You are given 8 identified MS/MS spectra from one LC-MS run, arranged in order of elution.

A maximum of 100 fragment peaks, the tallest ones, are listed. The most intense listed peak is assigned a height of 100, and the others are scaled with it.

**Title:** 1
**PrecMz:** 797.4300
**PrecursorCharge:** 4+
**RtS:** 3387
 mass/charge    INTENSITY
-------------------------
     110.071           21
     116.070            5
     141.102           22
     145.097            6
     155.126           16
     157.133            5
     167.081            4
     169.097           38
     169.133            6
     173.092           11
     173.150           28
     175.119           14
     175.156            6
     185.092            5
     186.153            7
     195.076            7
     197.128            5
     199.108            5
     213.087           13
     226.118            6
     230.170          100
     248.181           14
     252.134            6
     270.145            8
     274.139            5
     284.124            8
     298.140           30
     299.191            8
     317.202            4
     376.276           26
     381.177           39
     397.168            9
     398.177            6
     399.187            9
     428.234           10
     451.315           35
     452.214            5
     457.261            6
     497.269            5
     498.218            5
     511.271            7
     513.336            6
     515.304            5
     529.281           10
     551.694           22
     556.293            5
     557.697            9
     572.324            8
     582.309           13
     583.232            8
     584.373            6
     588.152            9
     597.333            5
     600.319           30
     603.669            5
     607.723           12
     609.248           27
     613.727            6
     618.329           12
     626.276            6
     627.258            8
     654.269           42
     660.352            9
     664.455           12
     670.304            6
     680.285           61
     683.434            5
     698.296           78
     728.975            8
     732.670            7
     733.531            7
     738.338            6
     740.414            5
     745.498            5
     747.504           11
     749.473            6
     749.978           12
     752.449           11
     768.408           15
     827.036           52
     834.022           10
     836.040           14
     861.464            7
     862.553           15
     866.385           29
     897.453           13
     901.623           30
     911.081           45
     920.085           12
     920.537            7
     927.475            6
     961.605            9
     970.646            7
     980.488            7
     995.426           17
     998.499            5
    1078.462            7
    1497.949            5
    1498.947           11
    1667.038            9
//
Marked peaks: internal AP-CO 141.102, internal TA-CO 145.097, internal AP 169.097, internal PV-CO 169.133, internal TA 173.092, internal PV 197.128, internal TP 199.108, intact tag 230.170, internal TAP-H2O 252.134, internal TAP 270.145, internal TAT 274.139, internal PAE 298.140, y1 376.276, b1 397.168, internal ETAP 399.187, b2-H3PO4 428.234, y4^2 451.315, a2 498.218, b3-H3PO4 529.281, b4-H3PO4 600.319, b3-H2O 609.248, b3 627.258, y6-H3PO4^2 664.455, a4 670.304, b4-H2O 680.285, b4 698.296, y7-H3PO4^2 728.975, y2 733.531, b6-H3PO4 768.408, y9-H3PO4^2 827.036, y10-H3PO4^2 862.553, b6 866.385, b7-H3PO4 897.453, y4 901.623, y11-H3PO4^2 911.081, y12-H3PO4^2 961.605, y5-H3PO4 970.646, b7 995.426, b8-H3PO4 998.499, b8-H2O 1078.462
Peptide candidates:
  (tmt)-S(ph)ETAPAETATPAPVEK(tmt)S(ph)PAK(tmt)K(tmt) (prob. 0.98)
Stretches of unproven order: E2-T3, P5-A6, T8-S17, P18-A19

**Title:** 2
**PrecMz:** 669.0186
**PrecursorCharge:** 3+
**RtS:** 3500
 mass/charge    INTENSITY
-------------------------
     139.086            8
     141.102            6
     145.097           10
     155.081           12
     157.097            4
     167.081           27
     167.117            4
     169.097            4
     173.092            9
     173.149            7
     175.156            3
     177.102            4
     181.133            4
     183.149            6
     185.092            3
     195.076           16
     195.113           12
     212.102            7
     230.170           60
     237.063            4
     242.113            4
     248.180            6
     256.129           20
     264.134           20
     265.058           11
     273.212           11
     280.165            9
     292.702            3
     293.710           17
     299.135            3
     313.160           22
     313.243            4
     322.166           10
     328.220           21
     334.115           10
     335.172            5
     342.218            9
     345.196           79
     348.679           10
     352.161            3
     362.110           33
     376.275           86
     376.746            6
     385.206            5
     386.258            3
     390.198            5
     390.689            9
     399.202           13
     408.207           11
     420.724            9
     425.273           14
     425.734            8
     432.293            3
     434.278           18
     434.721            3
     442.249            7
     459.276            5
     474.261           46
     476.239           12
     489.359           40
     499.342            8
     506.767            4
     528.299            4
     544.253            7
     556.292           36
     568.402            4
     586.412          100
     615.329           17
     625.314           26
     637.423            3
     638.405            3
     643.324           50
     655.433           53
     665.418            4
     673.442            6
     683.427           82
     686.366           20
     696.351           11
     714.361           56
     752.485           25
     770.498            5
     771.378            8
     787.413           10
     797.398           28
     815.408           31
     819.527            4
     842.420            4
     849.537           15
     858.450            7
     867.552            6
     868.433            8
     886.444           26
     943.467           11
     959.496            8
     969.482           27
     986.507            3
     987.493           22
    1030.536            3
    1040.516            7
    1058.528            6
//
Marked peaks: internal AP-CO 141.102, internal AT-CO 145.097, internal AT-H2O 155.081, internal PP-CO 167.117, internal AP 169.097, internal AT 173.092, internal PP 195.113, internal PN 212.102, intact tag 230.170, internal PS(ph)-CO 237.063, internal PS(ph) 265.058, y3^2 293.710, internal PNS 299.135, y4-H3PO4^2 328.220, b1 345.196, internal PPS(ph) 362.110, y1 376.275, y5-H3PO4^2 376.746, y6-H3PO4^2 425.273, y5^2 425.734, b2 442.249, y6^2 474.261, y2 489.359, a3 528.299, b3 556.292, y3-H2O 568.402, y3 586.412, a4 615.329, b4-H2O 625.314, b4 643.324, y4-H3PO4 655.433, a5 686.366, b5-H2O 696.351, b5 714.361, y5-H3PO4 752.485, a6 787.413, b6-H2O 797.398, b6 815.408, y6-H3PO4 849.537, a7 858.450, b7-H2O 868.433, b7 886.444, a8 959.496, b8-H2O 969.482, b8 987.493, a9 1030.536, b9-H2O 1040.516, b9 1058.528
Peptide candidates:
  (tmt)-DPNSATATAPPS(ph)PLK(tmt) (prob. 0.99)
Stretches of unproven order: P11-S12

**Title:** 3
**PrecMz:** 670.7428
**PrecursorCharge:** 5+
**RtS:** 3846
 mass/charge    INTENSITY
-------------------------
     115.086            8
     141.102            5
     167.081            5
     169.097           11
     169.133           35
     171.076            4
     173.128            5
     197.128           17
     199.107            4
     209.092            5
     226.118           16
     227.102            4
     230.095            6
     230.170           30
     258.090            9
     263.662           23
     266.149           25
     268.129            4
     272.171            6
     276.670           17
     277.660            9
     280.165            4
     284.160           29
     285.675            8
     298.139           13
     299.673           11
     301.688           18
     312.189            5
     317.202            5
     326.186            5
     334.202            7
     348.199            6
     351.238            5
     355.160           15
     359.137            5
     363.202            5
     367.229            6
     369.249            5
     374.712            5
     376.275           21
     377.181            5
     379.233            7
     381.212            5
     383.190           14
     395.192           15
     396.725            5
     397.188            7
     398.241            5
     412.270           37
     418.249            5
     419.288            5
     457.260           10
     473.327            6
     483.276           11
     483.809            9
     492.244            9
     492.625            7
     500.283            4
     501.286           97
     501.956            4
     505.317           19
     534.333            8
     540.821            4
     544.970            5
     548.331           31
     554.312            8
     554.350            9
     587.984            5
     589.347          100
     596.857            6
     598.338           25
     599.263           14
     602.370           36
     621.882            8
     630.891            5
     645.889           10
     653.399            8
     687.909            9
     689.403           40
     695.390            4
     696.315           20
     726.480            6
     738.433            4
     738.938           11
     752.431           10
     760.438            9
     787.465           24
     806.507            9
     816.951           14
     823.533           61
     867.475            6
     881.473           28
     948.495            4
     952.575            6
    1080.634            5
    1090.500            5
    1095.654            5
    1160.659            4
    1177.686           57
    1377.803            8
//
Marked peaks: intact tag 230.170, y3^2 301.688, internal PC(cam)T 359.137, b1 367.229, y1 376.275, b6^3 398.241, b3^2 419.288, b4^2 483.809, y2 505.317, b5^2 548.331, b6^2 596.857, y3 602.370, b7^2 653.399, b8-H3PO4^2 687.909, y4 689.403, b9-H3PO4^2 752.431, y5 760.438, b10-H3PO4^2 816.951, b11-H3PO4^2 881.473, b5 1095.654
Peptide candidates:
  (tmt)-HIK(tmt)EEPLS(ph)EEEPC(cam)TSTAIASPEK(tmt) (prob. 0.99)
Stretches of unproven order: I2-K3, S8-I18

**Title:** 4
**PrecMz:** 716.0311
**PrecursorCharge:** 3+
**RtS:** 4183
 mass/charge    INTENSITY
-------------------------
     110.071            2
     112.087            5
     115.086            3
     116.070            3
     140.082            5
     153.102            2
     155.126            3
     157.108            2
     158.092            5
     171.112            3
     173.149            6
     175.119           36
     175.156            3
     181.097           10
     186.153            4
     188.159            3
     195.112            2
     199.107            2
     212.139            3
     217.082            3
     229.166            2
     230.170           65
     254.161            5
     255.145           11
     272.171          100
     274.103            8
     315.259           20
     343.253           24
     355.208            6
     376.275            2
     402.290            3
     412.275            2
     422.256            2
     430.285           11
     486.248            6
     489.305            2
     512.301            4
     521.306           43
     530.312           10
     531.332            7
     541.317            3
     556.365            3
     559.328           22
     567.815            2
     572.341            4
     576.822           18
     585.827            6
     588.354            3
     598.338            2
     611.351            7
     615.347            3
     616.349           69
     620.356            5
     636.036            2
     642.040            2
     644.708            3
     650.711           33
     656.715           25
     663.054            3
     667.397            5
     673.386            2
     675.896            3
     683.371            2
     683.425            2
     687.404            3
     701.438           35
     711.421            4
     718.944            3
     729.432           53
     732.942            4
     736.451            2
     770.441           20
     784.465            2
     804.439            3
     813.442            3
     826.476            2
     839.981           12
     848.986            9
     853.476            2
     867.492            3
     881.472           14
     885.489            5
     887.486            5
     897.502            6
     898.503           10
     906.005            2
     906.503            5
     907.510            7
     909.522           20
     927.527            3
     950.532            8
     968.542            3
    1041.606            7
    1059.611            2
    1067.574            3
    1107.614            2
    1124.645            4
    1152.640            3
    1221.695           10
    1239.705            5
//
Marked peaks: imm R-NH3 112.087, y1-H2O 157.108, y1-NH3 158.092, internal GL 171.112, y1 175.119, internal PT-H2O 181.097, internal PT 199.107, internal SE 217.082, intact tag 230.170, y2-H2O 254.161, y2-NH3 255.145, y2 272.171, internal SEG 274.103, a1 315.259, b1 343.253, y3-H3PO4 355.208, a2 402.290, b2-H2O 412.275, y5-H3PO4^2 422.256, b2 430.285, y4-H3PO4 486.248, internal K(tmt)M 489.305, y7-H3PO4^2 521.306, a3 531.332, b3-H2O 541.317, internal PTK(tmt) 556.365, b3 559.328, a4 588.354, b4-H2O 598.338, b4 616.349, parent-H3PO4^3 683.371, internal PTK(tmt)M 687.404, a5 701.438, b5-H2O 711.421, b5 729.432, b10-H3PO4^2 732.942, b7-H3PO4 909.522, y7-H3PO4 1041.606, b9-H3PO4 1107.614
Peptide candidates:
  (tmt)-ISEGLPT(ph)PTK(tmt)MT(ph)PR (prob. 0.99)
Stretches of unproven order: P6-T12

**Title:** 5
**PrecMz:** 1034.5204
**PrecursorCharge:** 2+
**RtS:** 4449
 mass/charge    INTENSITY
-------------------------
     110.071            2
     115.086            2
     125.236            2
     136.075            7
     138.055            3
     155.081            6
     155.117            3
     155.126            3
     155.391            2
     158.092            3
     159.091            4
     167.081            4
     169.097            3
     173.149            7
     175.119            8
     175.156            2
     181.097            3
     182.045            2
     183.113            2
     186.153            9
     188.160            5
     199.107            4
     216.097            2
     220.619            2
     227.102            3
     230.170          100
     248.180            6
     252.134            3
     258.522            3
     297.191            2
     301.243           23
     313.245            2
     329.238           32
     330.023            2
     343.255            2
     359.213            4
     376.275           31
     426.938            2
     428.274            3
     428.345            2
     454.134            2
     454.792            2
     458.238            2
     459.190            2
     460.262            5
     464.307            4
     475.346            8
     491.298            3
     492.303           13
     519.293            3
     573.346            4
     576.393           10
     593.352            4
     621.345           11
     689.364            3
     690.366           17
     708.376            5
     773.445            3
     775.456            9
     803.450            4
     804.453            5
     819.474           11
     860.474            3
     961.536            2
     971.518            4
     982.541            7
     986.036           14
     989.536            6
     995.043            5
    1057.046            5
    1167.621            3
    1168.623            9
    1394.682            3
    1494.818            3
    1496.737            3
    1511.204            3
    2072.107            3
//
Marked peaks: imm Y 136.075, intact tag 230.170, a1 301.243, b1 329.238, y1 376.275, a2 464.307, y2 475.346, b2 492.303, y3 576.393, a3 593.352, b3 621.345, b4-H3PO4 690.366, b5-H3PO4 803.450, y6 819.474, b6-H3PO4 860.474, y7 982.541, y9 1167.621, b11-H3PO4 1394.682
Peptide candidates:
  (tmt)-VYES(ph)IGQYGGETVK(tmt) (prob. 0.99)
Stretches of unproven order: S4-I5, G6-Q7, G9-E11

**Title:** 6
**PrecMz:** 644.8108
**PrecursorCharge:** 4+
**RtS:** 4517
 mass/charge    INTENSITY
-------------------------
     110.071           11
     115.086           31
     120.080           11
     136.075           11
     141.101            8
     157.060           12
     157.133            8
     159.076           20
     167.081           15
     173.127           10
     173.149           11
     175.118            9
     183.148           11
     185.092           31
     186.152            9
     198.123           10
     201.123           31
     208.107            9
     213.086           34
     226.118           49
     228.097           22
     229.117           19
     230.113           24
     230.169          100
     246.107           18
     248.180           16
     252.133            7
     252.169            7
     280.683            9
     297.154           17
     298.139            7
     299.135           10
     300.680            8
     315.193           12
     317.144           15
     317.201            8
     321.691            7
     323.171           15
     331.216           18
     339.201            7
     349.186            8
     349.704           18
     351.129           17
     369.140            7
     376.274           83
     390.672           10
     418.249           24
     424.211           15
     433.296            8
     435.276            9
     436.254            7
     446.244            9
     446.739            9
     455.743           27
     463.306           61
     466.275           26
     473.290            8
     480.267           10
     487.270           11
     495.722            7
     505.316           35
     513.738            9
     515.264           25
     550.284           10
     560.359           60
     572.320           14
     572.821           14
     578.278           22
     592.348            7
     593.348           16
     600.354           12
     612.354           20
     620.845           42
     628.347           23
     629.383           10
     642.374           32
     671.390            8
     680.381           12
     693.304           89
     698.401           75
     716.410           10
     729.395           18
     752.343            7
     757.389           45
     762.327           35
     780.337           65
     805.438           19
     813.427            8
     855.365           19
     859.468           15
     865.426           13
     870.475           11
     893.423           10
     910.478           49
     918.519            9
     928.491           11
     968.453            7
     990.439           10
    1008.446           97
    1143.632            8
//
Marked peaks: internal SSA-H2O 228.097, internal SAA 230.113, intact tag 230.169, internal SSA 246.107, y3^2 280.683, y4-H3PO4^2 315.193, internal SSAA 317.144, b1 331.216, y1 376.274, b2 418.249, y2 463.306, y7^2 513.738, a3 550.284, y3 560.359, b3 578.278, y4-H3PO4 629.383, b4 693.304, y5-H3PO4 716.410, a5 752.343, b5-H2O 762.327, b5 780.337, a6 865.426, b6 893.423, y7-H3PO4 928.491, b7-H2O 990.439, b7 1008.446
Peptide candidates:
  (tmt)-TSC(cam)DSLDLSSAALPDSS(ph)PSK(tmt) (prob. 0.95)
Stretches of unproven order: L8-L13, P14-S17

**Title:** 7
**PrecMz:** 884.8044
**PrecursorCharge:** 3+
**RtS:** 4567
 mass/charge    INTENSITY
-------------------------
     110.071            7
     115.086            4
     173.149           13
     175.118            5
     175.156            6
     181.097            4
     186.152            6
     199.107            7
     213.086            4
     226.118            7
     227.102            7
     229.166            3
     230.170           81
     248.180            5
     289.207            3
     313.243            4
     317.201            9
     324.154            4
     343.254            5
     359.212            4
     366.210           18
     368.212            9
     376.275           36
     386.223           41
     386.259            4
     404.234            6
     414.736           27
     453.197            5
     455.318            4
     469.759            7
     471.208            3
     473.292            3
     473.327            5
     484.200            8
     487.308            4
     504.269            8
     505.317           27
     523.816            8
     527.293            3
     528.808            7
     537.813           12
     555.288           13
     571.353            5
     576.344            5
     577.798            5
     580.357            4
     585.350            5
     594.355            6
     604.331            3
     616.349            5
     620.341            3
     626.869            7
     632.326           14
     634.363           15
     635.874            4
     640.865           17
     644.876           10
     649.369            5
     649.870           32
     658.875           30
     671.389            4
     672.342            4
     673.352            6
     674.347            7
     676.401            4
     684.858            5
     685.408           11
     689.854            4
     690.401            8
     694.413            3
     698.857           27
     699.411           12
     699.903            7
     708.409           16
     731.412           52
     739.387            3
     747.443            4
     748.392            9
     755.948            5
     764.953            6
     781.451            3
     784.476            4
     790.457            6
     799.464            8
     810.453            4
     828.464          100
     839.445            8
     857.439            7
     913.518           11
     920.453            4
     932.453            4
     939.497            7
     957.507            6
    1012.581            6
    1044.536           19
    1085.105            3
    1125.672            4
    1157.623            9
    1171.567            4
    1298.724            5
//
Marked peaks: internal EP-CO 199.107, internal EP 227.102, intact tag 230.170, a1 289.207, b1 317.201, internal EPP 324.154, y4^2 366.210, y1 376.275, b2-H3PO4 386.223, y5^2 414.736, internal EPPE 453.197, internal PK(tmt) 455.318, b4^2 469.759, b2 484.200, y2-H2O 487.308, b5-H2O^2 504.269, y2 505.317, b6-H3PO4^2 528.808, b6^2 577.798, b7-H3PO4^2 585.350, y3-H2O 616.349, y9-NH3^2 620.341, y3 634.363, b8-H3PO4^2 649.870, internal PK(tmt)SE 671.389, y10-NH3^2 684.858, b8-H2O^2 689.854, b8^2 698.857, b9-H3PO4^2 699.411, y4 731.412, b9-H2O^2 739.387, b9^2 748.392, b10-H3PO4^2 755.948, internal PK(tmt)SEI 784.476, b11-H3PO4^2 799.464, y5-H2O 810.453, y5 828.464, b11-H2O^2 839.445, internal PK(tmt)SEIE 913.518, y6-H2O 939.497, y6 957.507, y7 1044.536, y15^2 1085.105, y8 1157.623, b8-H3PO4 1298.724
Peptide candidates:
  (tmt)-SS(ph)PK(tmt)SEIEVISEPPEEK(tmt) (prob. 0.95)
Stretches of unproven order: P3-K4, S5-E6, I7-E8

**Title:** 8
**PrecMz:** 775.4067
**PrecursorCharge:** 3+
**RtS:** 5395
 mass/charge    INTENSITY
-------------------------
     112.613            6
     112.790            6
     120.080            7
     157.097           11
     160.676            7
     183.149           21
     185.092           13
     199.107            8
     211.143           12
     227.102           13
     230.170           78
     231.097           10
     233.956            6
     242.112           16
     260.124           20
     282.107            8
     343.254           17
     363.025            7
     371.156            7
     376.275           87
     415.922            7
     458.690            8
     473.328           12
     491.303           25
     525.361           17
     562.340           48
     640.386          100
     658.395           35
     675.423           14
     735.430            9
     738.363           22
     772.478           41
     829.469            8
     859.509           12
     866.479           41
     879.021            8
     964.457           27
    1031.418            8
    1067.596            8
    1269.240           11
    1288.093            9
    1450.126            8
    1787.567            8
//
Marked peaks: internal SP-CO 157.097, internal PL-CO 183.149, internal SP 185.092, internal PE-CO 199.107, internal PL 211.143, internal PE 227.102, intact tag 230.170, internal TE 231.097, internal SAT-H2O 242.112, internal SAT 260.124, b1 343.254, y1 376.275, y2 491.303, b3-H3PO4 525.361, y3 562.340, b4-H3PO4 640.386, y4-NH3 658.395, y4 675.423, b4 738.363, y5 772.478, y6 859.509, b6-H3PO4 866.479, b6 964.457
Peptide candidates:
  (tmt)-LLS(ph)DPELSATESPLADK(tmt) (prob. 0.99)
Stretches of unproven order: L2-D4, P5-E6, L7-E11

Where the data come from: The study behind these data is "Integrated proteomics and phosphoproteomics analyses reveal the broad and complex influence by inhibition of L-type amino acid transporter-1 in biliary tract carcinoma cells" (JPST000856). The sample material stems from Homo sapiens. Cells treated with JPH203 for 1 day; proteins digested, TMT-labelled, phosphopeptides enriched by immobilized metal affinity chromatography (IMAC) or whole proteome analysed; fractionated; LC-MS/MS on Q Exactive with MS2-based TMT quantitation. Sample details: strain: HuCCT1; material: biliary tract cancer cells; extract: IMAC phosphopeptide enrichment. The proteins underwent trypsin digestion. Acquisition instrument: Q Exactive.